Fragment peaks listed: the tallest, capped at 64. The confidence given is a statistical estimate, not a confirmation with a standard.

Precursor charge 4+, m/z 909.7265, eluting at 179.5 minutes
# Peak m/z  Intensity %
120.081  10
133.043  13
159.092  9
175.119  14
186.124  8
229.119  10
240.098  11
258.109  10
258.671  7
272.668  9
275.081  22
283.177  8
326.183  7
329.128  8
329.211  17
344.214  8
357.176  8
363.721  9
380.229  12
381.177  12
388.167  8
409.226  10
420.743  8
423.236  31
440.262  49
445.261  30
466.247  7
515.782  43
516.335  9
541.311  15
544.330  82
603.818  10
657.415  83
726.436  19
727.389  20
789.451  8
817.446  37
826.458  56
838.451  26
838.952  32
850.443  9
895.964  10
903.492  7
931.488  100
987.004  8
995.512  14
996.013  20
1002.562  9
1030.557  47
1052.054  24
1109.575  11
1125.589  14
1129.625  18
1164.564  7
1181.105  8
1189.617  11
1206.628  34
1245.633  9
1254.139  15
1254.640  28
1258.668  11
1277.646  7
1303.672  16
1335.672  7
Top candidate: [TMT6plex]-NTVLC[Carbamidomethyl]NVVEQFLQADLAREPPADVWTPPAR
Reliability: 99%
Modified residues: a TMT 6/10/11-plex tag on the N-terminus and carbamidomethylation on C5
Molecular formula: C159[13C]4H256N43[15N]O48S
Theoretical neutral mass: 3634.8769 Da
Precursor mass error: +0.0 ppm
Cleavages seen: 22 of 29
Source protein: E3 ubiquitin/ISG15 ligase TRIM25 (TRIM25, Q14258)
Position in protein: 66-95
Neutral mass: 3634.877 Da
Stretches of unproven order: Q13-A14, L16-R18, P21-D23, P27-A29
Ions assigned:
| m/z | ion |
|---|---|
| 175.12 | y1 |
| 440.26 | y4 |
| 541.31 | y5 |
| 727.39 | y6 |
| 826.46 | y7 |
| 1109.58 | y10 |
| 1206.63 | y11 |
| 603.82 | y11 2+ |
| 1335.67 | y12 |
| 838.45 | y15 2+ |
| 895.96 | y16 2+ |
| 995.51 | y18 2+ |
| 1052.05 | y19 2+ |
| 1125.59 | y20 2+ |
| 1189.62 | y21 2+ |
| 1254.14 | y22 2+ |
| 1303.67 | y23 2+ |
| 344.21 | b1 |
| 445.26 | b2 |
| 544.33 | b3 |
| 657.42 | b4 |
| 817.45 | b5 |
| 931.49 | b6 |
| 1030.56 | b7 |
| 1129.63 | b8 |
| 1258.67 | b9 |
| 326.18 | y3-NH3 |
| 423.24 | y4-NH3 |
| 987.00 | y18-NH3 2+ |
| 1181.11 | y21-NH3 2+ |
| 1245.63 | y22-NH3 2+ |
| 516.34 | a3 |
| 789.45 | a5 |
| 903.49 | a6 |
| 1002.56 | a7 |
| 229.12 | int VE |
| 240.10 | int EQ-H2O |
| 258.11 | int EQ |
| 275.08 | int C[Carbamidomethyl]N |
| 357.18 | int VEQ |
| 381.18 | int PPAD |
| 388.17 | int LC[Carbamidomethyl]N |
| 120.08 | immonium F |
| 133.04 | immonium C(cam) |
| 159.09 | immonium W |
| 838.95 | y15 2+ isotope |
| 996.01 | y18 2+ isotope |
| 1254.64 | y22 2+ isotope |

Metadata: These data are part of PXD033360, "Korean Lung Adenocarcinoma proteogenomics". The specimen is from Homo sapiens. Sample details: material: lung tissue; clinical group: never-smoker lung adenocarcinoma without EGFR or ALK alteration; extract: tryptic peptides, high-pH reversed-phase fraction, global proteome; fraction: 16. Proteins were proteolysed with trypsin. Acquisition details: instrument Q Exactive, fragmentation HCD.